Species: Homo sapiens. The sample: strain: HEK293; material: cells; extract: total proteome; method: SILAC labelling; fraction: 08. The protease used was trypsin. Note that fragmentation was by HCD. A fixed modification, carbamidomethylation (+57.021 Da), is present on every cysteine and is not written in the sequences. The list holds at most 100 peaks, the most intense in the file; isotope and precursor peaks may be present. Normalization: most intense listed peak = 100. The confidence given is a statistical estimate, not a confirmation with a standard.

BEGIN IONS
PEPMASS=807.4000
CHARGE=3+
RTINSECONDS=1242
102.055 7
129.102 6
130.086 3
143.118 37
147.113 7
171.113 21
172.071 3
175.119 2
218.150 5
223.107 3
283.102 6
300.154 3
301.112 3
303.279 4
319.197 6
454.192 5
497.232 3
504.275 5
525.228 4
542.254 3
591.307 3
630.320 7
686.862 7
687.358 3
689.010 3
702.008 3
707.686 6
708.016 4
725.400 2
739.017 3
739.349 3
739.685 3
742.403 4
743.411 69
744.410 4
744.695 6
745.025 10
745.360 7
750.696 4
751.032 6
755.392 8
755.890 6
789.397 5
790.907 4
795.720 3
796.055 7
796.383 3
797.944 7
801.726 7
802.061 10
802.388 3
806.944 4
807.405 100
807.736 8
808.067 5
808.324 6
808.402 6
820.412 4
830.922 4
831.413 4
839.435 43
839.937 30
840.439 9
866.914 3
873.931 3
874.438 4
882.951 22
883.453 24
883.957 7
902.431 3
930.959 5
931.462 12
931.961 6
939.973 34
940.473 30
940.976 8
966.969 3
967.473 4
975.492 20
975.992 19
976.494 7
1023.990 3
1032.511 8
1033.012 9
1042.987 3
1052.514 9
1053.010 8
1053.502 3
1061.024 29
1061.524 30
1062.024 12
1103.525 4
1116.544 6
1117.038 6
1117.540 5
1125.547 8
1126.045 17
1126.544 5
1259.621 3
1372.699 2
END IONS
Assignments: 807.41 parent³⁺, 839.44 y16²⁺, 143.12 a2, 939.97 y18²⁺, 839.94 y16²⁺ 13C, 1061.52 y21²⁺ 13C, 940.47 y18²⁺ 13C, 1061.02 y21²⁺, 883.45 y17²⁺ 13C, 882.95 y17²⁺, 171.11 b2, 975.49 y19²⁺, 975.99 y19²⁺ 13C, 1126.05 y22²⁺ 13C, 1062.02 y21²⁺ 13C2, 802.06 parent-NH3³⁺ 13C, 1052.51 y21-NH3²⁺, 840.44 y16²⁺ 13C2, 1033.01 y20²⁺ 13C, 1053.01 y21-NH3²⁺ 13C, 1032.51 y20²⁺, 807.74 parent³⁺ 13C, 940.98 y18²⁺ 13C2, 1125.55 y22²⁺, 755.39 y14²⁺, 801.73 parent-NH3³⁺, 976.49 y19²⁺ 13C2, 102.06 immonium E, 147.11 y1, 883.96 y17²⁺ 13C2, 630.32 y12²⁺, 686.86 y13²⁺, 1117.04 y22-H2O²⁺ 13C, 1116.54 y22-H2O²⁺, 129.10 y1-H2O, 283.10 int. EGN-H2O, 707.69 y21³⁺, 319.20 y3, 808.40 parent³⁺ 13C3, 755.89 y14²⁺ 13C, 751.03 y22³⁺ 13C, 1126.54 y22²⁺ 13C2, 218.15 y2, 808.07 parent³⁺ 13C2, 454.19 b5-NH3, 1117.54 y22-H2O²⁺ 13C2, 930.96 y18-H2O²⁺, 504.28 y5, 708.02 y21³⁺ 13C, 820.41 y8, 750.70 y22³⁺, 874.44 y17-NH3²⁺, 525.23 b6-NH3, 967.47 y19-NH3²⁺ 13C, 1103.53 y11, 830.92 y16-NH3²⁺, 790.91 y15²⁺, 1023.99 y20-NH3²⁺, 301.11 int. EGN, 1053.50 y21-NH3²⁺ 13C2, 966.97 y19-NH3²⁺, 687.36 y13²⁺ 13C, 542.25 b6, 172.07 int. GN, 591.31 y6, 130.09 y1-NH3, 300.15 b3, 1259.62 y12, 1042.99 b21-NH3²⁺, 1372.70 y13
Sequence: GLEGNANSPAHLRGPEQTSGQTAK
Match confidence: firm, 99%
Alternatives: none
Mods: none
Monoisotopic mass: 2419.1840 Da
Mass error: -2.4 ppm
Matched intensity: 80%
Stretches of unproven order: G1-L2, G14-E16, Q17-T18, G20-Q21